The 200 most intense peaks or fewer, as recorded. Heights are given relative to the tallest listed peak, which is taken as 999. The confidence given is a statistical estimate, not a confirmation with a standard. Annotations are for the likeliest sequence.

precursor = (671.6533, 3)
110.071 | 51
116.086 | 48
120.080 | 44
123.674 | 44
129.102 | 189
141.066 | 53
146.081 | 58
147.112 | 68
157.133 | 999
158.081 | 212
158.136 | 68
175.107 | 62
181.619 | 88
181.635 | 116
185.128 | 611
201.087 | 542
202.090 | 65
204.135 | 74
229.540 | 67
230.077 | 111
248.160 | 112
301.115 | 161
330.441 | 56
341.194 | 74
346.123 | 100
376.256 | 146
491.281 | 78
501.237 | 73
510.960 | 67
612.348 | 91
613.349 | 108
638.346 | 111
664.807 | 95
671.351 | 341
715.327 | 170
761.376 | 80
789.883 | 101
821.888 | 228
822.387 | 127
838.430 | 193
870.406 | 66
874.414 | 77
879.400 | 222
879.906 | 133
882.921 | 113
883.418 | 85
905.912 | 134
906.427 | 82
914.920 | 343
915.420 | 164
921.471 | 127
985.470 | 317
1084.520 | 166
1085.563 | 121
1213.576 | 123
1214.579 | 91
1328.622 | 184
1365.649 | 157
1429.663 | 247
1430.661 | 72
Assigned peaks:
- 157.133: a2
- 185.128: b2
- 201.087: internal AE
- 914.920: y17^2
- 985.470: y8
- 1429.663: y12
- 821.888: y15^2
- 879.400: y16^2
- 838.430: y7
- 129.102: y1-18
- 1328.622: y11
- 715.327: y12^2
- 1084.520: y9
- 915.420: y17^2 isotope
- 301.115: internal ADGG
- 1365.649: y12-64
- 376.256: y3
- 905.912: y17-18^2
- 879.906: y16^2 isotope
- 921.471: y8-64
- 822.387: y15^2 isotope
- 1213.576: y10
- 882.921: y17-64^2
- 248.160: y2
- 230.077: internal DGG
- 638.346: y5
- 789.883: y15-64^2
- 346.123: internal TDE
- 664.807: y11^2
- 1214.579: y10 isotope
- 883.418: y17-64^2 isotope
- 491.281: y4
- 1430.661: y12 isotope
- 147.112: y1
- 158.136: a2 isotope
- 870.406: y16-18^2
- 202.090: internal AE isotope
- 120.080: immonium F
Sequence: ALADGGVTDEVM(ox)AEFDKTK
How sure: 0.99
Lower-ranked matches: -
Modified residues: oxidation on M12
Chemical formula: C85H137N21O33S
Calculated mass: 2011.9408 Da
Cleavages seen: 14 of 18
Observed mass: 2011.938 Da

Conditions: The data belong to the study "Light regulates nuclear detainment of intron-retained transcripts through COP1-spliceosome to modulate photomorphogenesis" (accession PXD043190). The sample is from Arabidopsis thaliana. Recorded for this sample: genotype: DCS3 overexpression (HA tag); treatment: immunoprecipitation bait DCS3 (HA tag). Digestion enzyme: trypsin. Precursors were fragmented using HCD; instrument: Orbitrap Fusion.